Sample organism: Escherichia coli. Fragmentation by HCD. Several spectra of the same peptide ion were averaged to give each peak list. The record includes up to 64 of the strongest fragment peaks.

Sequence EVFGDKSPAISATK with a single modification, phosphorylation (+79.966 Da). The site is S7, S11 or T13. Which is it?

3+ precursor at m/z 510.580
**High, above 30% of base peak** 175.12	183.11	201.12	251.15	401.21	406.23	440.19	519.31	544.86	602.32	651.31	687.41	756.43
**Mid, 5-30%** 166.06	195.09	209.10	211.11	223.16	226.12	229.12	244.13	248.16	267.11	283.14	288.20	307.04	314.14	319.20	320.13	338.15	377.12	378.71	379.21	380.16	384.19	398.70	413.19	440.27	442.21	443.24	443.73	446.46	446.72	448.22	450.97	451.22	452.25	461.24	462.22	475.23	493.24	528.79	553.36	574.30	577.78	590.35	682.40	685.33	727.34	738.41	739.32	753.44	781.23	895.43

The ion evidence from y4 at 406.23, y5 at 519.31 and y7 at 687.41 matches a modified S7 and not a modification on S11. Evidence: y4 at 406.23, y5 at 519.31 and y7 at 687.41. Fits S7. Does not fit T13. The residue carrying it is S7: EVFGDKS(ph)PAISATK.

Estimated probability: 0.99
Peaks accounted for: 201.12 a2; 406.23 y4; 756.43 y8-H3PO4; 519.31 y5; 602.32 y12-H3PO4++; 687.41 y7; 651.31 y12++; 248.16 y2; 528.79 y11-H3PO4++; 448.22 int. FGDK; 577.78 y11++; 590.35 y6; 229.12 b2; 319.20 y3; 378.71 y8-H3PO4++; 320.13 int. FGD; 211.11 b2-H2O